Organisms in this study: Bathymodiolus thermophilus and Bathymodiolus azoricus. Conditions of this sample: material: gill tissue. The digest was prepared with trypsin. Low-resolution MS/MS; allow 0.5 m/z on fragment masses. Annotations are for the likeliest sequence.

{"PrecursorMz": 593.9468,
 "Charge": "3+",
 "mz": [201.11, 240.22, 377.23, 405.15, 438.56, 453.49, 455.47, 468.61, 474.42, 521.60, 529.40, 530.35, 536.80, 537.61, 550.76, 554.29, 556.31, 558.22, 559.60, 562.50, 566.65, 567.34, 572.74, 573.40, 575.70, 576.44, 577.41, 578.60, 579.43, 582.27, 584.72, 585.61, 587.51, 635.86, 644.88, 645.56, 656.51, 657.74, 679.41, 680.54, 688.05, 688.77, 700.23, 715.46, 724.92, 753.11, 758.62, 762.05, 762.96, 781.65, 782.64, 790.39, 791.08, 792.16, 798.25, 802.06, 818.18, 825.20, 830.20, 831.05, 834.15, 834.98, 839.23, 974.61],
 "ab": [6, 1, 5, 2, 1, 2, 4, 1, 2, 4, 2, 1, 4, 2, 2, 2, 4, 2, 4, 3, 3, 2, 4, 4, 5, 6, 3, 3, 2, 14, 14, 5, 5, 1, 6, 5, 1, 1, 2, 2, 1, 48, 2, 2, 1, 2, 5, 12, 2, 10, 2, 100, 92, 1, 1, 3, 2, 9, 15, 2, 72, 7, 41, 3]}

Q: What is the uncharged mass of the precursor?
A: With 1.00728 as the proton mass, (m/z − 1.00728) × 3 = 1778.819 Da.

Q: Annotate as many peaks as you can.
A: 455.47 [y(8)++] | 536.80 [y(9)++] | 587.51 [y(10)++] | 644.88 [y(11)++] | 688.77 [y(12)++] | 762.05 [y(13)++] | 790.39 [y(14)++] | 834.15 [y(15)++] | 201.11 [b(2)+] | 405.15 [b(4)+] | 377.23 [a(4)+] | 781.65 [y(14)-H2O++ or y(7)+] | 825.20 [y(15)-H2O++ or y(15)-NH3++]

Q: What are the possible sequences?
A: LSGFSDTYKTM(+15.99)NASNK
Match confidence: very high

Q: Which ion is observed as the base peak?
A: m/z 790.39 is due to y(14)++, that is, the last 14 residues (GFSDTYKTMNASNK), charge 2+.

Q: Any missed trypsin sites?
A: 1 skipped, after K9.